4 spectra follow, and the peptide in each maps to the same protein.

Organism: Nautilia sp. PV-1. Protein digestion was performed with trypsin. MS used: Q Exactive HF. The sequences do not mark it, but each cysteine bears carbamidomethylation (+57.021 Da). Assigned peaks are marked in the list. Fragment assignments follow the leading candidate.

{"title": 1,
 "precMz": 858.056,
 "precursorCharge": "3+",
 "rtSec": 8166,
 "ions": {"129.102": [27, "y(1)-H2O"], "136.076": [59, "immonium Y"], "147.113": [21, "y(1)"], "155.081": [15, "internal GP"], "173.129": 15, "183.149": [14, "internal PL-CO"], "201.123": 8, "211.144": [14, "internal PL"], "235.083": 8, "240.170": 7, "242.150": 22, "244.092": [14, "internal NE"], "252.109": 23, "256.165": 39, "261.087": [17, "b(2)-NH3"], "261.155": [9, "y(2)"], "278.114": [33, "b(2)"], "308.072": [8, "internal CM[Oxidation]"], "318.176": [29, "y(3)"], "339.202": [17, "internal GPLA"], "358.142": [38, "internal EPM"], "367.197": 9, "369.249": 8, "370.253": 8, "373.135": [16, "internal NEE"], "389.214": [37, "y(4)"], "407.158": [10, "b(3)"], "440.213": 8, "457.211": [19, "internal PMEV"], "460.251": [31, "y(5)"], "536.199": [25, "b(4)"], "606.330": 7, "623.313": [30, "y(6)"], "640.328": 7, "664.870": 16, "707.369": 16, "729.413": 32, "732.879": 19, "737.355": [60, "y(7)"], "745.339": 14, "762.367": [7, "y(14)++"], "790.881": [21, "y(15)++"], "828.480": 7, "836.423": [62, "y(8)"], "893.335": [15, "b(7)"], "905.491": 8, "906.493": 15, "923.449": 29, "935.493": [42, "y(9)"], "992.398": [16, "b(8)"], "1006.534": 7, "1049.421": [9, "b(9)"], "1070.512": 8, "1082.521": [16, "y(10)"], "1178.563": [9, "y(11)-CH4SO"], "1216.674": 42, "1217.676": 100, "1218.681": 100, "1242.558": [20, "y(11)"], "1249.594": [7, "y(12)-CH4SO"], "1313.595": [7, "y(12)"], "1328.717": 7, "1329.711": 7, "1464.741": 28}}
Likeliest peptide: YNEEPMEVGPLACM[Oxidation]VVNYAAGNK
Assignment confidence: 99%

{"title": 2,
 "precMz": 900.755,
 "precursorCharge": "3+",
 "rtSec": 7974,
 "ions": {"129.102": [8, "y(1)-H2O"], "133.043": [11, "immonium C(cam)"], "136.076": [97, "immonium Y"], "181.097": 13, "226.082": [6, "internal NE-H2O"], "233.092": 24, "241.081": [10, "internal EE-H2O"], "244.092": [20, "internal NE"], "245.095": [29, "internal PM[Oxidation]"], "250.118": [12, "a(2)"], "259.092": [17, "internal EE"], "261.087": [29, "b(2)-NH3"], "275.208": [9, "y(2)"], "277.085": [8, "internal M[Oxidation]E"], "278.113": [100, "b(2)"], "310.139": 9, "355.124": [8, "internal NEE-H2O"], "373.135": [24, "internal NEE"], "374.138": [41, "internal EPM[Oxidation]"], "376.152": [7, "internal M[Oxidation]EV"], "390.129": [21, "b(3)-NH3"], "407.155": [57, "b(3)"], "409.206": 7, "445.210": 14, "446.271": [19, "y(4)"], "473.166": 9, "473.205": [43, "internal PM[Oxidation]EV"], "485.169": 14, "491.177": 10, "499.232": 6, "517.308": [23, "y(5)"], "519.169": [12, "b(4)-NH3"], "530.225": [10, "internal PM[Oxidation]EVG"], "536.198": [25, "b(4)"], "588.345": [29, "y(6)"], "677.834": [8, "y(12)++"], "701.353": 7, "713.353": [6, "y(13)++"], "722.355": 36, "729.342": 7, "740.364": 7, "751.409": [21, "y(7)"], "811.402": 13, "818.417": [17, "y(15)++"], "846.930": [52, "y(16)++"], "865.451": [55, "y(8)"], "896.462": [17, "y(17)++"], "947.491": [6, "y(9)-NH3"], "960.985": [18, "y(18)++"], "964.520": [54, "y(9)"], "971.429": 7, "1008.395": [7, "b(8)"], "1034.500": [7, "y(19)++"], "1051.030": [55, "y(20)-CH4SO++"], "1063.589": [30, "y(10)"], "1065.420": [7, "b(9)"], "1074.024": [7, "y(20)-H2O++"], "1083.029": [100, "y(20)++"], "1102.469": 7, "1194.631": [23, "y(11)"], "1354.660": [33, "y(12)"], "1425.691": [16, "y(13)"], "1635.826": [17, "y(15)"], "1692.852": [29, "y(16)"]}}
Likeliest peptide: YNEEPM[Oxidation]EVGPLACMVVNYAAGNKK
Assignment confidence: 99%

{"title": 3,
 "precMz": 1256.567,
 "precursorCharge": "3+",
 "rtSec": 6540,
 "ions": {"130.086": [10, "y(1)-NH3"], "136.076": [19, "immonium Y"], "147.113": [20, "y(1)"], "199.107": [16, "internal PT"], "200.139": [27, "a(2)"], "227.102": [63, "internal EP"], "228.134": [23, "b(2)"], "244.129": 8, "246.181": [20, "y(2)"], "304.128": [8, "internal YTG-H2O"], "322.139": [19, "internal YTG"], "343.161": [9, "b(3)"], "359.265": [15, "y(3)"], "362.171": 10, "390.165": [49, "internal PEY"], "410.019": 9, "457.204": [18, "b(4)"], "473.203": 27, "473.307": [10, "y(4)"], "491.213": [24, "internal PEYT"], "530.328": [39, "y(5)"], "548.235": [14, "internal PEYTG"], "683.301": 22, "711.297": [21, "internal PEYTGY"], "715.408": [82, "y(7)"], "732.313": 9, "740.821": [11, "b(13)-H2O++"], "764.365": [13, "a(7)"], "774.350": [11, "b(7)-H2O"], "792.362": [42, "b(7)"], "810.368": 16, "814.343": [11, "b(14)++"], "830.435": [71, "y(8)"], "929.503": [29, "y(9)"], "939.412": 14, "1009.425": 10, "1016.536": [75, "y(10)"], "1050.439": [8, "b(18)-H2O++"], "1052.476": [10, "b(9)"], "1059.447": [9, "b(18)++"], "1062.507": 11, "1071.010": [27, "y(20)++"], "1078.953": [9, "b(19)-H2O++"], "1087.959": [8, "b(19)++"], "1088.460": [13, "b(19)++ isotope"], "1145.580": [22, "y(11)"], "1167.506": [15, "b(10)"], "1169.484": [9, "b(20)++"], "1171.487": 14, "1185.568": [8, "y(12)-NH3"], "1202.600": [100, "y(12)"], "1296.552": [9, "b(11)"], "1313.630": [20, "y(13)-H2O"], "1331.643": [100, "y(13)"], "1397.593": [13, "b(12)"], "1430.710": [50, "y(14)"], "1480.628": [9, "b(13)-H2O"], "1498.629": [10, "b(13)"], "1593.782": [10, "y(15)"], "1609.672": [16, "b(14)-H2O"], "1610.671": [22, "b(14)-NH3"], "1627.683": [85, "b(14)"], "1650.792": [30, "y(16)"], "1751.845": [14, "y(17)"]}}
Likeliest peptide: NLDNPTHPYDETTEPEYTGYVEGESVDGQGNIVK
Assignment confidence: 99%

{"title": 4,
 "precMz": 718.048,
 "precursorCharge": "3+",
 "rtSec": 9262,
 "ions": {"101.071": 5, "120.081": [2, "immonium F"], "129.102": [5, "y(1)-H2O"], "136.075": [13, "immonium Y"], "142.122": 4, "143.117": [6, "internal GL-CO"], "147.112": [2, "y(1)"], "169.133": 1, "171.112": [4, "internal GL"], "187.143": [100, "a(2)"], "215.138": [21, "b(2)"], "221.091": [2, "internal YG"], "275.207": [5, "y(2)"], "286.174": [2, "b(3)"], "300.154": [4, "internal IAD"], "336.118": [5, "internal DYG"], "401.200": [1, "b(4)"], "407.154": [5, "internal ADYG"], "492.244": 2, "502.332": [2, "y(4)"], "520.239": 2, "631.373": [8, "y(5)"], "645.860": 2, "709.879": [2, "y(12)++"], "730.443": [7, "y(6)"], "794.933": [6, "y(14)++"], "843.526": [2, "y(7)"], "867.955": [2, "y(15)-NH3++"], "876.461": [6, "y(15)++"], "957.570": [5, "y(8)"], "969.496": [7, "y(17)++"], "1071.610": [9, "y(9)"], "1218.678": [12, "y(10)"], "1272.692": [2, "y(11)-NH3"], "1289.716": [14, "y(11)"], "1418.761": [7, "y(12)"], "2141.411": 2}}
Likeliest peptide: TIADYGLEAFNNLVENLKK
Assignment confidence: 99%

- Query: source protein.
  Quinone-reactive Ni/Fe-hydrogenase large chain (NAMH_0575, B9L8N3, Nautilia profundicola).

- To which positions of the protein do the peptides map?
  NLDNPTHPYDETTEPEYTGYVEGESVDGQGNIVK (332-365), YNEEPMEVGPLACMVVNYAAGNK (383-405), YNEEPMEVGPLACMVVNYAAGNKK (383-406), TIADYGLEAFNNLVENLKK (441-459).

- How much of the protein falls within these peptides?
  The sequence coverage is 77 of 579 residues, equal to 13%.